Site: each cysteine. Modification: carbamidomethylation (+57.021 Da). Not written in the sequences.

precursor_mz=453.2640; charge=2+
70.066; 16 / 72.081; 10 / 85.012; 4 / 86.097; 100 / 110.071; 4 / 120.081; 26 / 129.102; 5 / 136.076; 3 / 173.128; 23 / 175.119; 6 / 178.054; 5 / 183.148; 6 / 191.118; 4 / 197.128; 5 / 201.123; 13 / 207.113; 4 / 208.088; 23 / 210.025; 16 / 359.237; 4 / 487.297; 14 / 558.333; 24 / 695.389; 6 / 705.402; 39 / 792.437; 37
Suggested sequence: ISFAQALR
ID confidence: very high
Alternatives: nothing close
Modifications: none
Monoisotopic mass: 904.5131 Da
Error: +0.4 ppm
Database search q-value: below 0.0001
Protein's organism: Amycolatopsis mediterranei
Measured neutral mass: 904.513 Da
Order taken from the database: A6-L7
Fragment assignments:
ion	m/z
y1+	175.119
y3+	359.237
y4+	487.297
y5+	558.333
y6+	705.402
y7+	792.437
b2+	201.123
a2+	173.128
immonium L/I	86.097
immonium F	120.081

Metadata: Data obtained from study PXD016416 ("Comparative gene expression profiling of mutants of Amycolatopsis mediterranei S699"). Source species: Amycolatopsis mediterranei S699. Sample conditions: material: cells. The protease used was trypsin. MS used: Q Exactive.